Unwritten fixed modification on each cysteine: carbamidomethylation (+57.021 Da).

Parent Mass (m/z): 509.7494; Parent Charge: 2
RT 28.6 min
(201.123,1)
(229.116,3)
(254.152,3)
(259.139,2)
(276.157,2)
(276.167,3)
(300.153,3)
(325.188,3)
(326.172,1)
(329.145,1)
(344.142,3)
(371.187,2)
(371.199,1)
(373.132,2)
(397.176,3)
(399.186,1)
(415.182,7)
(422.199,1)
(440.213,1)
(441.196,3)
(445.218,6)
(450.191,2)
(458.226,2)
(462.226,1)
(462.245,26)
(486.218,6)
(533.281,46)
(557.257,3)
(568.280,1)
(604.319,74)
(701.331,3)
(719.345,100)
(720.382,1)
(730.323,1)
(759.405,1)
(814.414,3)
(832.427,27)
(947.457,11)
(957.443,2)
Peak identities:
y(2) +TR 276.167
y(3) +W 462.245
y(4) +A 533.281
y(5) +A 604.319
y(6) +D 719.345
y(7) +L 832.427
y(8) +D 947.457
b(3) +ADL 300.153
b(4) +D 415.182
b(5) +A 486.218
b(6) +A 557.257
y(2)-NH3 259.139
y(3)-NH3 445.218
y(6)-H2O 701.331
y(7)-H2O 814.414
a(5) 458.226
internal-DL-CO 201.123
internal-DL 229.116
internal-DLD 344.142
Sequences that fit: {"ADLDAAWTR": "99%"}
Monoisotopic mass: 1017.4880 Da
Share of listed intensity explained: 90%
Backbone bonds with an ion: 7 of 8
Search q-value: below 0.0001
From protein: Glucose-6-phosphate isomerase (pgi, B8GY92)
Residues: 2-10
Observed mass: 1017.484 Da
Order not fixed by the main ion series: T8-R9

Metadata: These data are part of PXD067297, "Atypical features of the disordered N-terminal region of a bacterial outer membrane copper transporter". The sample material stems from Caulobacter vibrioides NA1000. Sample conditions: strain: NA1000; medium: PYE. The digest was prepared with trypsin. The peptides were measured on timsTOF Pro.